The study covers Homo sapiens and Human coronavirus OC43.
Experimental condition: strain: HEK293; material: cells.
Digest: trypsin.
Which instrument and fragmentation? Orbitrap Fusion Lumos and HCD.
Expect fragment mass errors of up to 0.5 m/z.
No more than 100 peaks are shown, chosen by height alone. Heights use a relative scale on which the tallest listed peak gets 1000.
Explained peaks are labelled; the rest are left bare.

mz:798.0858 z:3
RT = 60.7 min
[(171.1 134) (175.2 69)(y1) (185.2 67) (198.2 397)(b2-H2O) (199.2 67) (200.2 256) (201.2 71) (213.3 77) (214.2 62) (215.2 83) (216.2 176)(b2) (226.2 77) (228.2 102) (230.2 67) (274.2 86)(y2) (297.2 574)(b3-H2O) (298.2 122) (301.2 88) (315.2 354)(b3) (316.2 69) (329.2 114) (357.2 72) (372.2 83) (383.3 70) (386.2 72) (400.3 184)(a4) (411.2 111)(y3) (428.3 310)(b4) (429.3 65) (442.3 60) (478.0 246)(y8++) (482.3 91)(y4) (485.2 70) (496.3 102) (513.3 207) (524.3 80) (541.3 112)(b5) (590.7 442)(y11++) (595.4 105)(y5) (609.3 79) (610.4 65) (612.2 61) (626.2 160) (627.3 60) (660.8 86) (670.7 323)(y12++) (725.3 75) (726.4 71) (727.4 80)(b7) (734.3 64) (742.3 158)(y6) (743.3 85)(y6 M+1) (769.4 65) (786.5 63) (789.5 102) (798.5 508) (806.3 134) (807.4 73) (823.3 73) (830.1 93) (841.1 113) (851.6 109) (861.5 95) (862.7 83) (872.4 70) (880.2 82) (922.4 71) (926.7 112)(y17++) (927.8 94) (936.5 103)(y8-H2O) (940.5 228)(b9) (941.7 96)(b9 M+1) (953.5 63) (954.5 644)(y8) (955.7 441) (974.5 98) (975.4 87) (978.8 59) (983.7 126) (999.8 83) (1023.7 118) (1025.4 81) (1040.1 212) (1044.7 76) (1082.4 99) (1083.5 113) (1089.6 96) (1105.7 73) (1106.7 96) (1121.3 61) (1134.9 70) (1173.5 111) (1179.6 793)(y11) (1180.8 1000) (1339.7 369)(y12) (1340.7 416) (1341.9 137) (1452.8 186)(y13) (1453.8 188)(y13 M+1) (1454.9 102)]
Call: [Carbamidomethyl]-GTVLLADNVIC[Carbamidomethyl]PGAPDFLAHVR, 0.75
Neutral mass: 2391.236 Da